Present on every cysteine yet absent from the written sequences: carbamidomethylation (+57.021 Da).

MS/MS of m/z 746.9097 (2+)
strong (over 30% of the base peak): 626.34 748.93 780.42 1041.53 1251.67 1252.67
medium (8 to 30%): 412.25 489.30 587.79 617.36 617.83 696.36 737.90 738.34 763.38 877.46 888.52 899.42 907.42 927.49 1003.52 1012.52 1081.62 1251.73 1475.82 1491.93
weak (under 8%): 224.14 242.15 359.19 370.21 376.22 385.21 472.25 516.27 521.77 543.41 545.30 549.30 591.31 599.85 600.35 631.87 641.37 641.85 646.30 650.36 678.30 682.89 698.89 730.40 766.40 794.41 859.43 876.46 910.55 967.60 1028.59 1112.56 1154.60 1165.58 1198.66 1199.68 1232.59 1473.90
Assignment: QLPLNFYQIQTK (confidence 99%)
Modified residues: none | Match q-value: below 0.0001 | Species: Escherichia coli | Stretches of unproven order: Q10-K12
Peak annotations: y10 13C = 1252.67, y10 = 1251.67, y8 = 1041.53, y10^2 = 626.34, y6 = 780.42, y7 = 927.49, precursor-H2O^2 = 737.90, y4 = 489.30, y6-NH3 = 763.38, y5 = 617.36, y10-NH3^2 = 617.83, b6-NH3 = 696.36, y9 = 1154.60, b2 = 242.15, y11^2 = 682.89, b2-H2O = 224.14, y3-NH3 = 359.19, b7-NH3 = 859.43, b5-NH3 = 549.30, int QIQ = 370.21, y3 = 376.22, b7 = 876.46

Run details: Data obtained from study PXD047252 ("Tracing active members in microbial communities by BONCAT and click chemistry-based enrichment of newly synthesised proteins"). Species listed for the study: Saccharomyces cerevisiae and Escherichia coli str. K-12 substr. W3110. Conditions of this sample: extract: newly synthesised protein eluate (amino acid-blocked streptavidin beads). The proteins had been digested by trypsin. Note that the instrument was Bruker Daltonics timsTOF series.